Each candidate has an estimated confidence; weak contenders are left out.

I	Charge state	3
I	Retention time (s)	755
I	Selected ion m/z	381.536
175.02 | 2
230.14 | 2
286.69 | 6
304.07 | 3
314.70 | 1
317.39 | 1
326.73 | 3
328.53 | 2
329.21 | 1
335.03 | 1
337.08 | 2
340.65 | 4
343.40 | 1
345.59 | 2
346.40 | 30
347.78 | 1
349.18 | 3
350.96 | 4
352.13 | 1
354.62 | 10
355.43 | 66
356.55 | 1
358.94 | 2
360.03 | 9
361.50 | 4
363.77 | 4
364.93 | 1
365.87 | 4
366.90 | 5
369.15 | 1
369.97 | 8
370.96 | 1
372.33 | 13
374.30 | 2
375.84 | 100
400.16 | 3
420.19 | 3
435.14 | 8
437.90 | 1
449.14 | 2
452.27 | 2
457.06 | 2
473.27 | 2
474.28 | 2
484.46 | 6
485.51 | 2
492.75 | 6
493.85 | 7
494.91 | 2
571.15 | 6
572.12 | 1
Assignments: {"175.02": "y1+", "304.07": "y2+", "354.62": "b5++", "372.33": "y6++", "375.84": "precursor-H2O+++", "400.16": "b2+", "435.14": "y3+"}
Match: (+229.16)-GLGNHMER
Confidence: very likely, 95%
Competing matches: none close
Modifications: a TMT 6/10/11-plex tag on the N-terminus | Chemical formula: C44[13C]4H80N15[15N]O14S | Monoisotopic mass: 1141.5865 Da | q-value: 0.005 | Neutral mass: 1141.586 Da | Residues the ladder does not order: G1-L2, G3-H5

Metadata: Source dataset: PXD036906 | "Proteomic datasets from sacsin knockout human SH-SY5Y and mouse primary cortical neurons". Sample source (organism): Mus musculus. The digesting enzyme was trypsin. Fragmentation method: CID. Expect fragment mass errors of up to 0.5 m/z.